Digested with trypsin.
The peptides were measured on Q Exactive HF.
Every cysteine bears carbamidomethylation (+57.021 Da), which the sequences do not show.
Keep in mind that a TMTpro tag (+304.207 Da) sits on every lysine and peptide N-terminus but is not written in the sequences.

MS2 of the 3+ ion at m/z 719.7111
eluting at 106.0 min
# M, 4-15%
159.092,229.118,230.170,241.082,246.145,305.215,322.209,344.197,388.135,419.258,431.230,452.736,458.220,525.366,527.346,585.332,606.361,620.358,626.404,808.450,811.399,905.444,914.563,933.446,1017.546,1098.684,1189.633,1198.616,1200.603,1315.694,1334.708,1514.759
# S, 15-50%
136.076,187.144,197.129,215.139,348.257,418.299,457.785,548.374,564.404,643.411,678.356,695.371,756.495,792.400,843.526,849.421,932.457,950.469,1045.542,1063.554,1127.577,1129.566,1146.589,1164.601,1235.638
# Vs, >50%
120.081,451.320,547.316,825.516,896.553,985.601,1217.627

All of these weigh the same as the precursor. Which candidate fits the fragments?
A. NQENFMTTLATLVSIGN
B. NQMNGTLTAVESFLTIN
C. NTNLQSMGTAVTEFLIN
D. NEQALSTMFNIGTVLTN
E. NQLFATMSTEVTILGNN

B, that is, NQMNGTLTAVESFLTIN. Matched b and y ions per candidate: 2 for A, 11 for B, 2 for C, 2 for D and 2 for E.

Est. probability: 99%
Peak assignments:
ion	m/z
immonium F	120.081
int(TL-CO)	187.144
int(TL-H2O)	197.129
int(TL)	215.139
y_2-NH3	229.118
y_2	246.145
cleaved tag	305.215
b_1	419.258
b_2	547.316
b_3	678.356
b_4	792.400
b_5	849.421
b_6-H2O	932.457
b_6-NH3	933.446
b_6	950.469
b_7-H2O	1045.542
b_7	1063.554
b_8-H2O	1146.589
b_8	1164.601
b_9-H2O	1217.627
b_9	1235.638
b_10	1334.708